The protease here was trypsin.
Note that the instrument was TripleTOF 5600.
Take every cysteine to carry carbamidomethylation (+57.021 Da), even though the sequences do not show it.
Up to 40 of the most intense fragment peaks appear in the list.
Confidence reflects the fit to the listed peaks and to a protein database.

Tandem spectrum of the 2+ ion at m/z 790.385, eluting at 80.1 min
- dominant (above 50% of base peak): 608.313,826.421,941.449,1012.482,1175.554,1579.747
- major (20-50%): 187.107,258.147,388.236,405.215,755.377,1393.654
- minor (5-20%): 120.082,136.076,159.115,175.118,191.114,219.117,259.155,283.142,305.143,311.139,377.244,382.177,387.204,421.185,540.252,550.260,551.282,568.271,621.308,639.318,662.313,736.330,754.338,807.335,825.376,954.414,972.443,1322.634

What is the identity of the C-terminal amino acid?
Arginine, R.

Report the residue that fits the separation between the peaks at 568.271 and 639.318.
Gap: 71.047 | Match: alanine (A) | Residue mass: 71.037

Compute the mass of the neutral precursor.
It is 1578.755 Da, since (m/z − 1.00728) × 2 gives that value.

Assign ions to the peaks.
y1 +R 175.118
y3 +NV 388.236
y5 +GY 608.313
y6 +F 755.377
y7 +A 826.421
y8 +D 941.449
y9 +A 1012.482
y10 +Y 1175.554
y11 +F 1322.634
y12 +A 1393.654
b2 +SV 187.107
b3 +A 258.147
b4 +F 405.215
b5 +Y 568.271
b6 +A 639.318
b7 +D 754.338
b8 +A 825.376
b9 +F 972.443
b4-H2O 387.204
b5-H2O 550.260
b6-H2O 621.308
b7-H2O 736.330
a2 159.115
precursor 1579.747
int. FY-CO 283.142
int. FY 311.139
int. AFY 382.177
imm(F) 120.082
imm(Y) 136.076

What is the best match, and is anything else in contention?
{"SVAFYADAFGYNVR": "90%"}

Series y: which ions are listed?
y1, y3, y5, y6, y7, y8, y9, y10, y11 and y12.

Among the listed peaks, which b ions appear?
b2, b3, b4, b5, b6, b7, b8 and b9.

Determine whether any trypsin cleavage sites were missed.
No site was missed.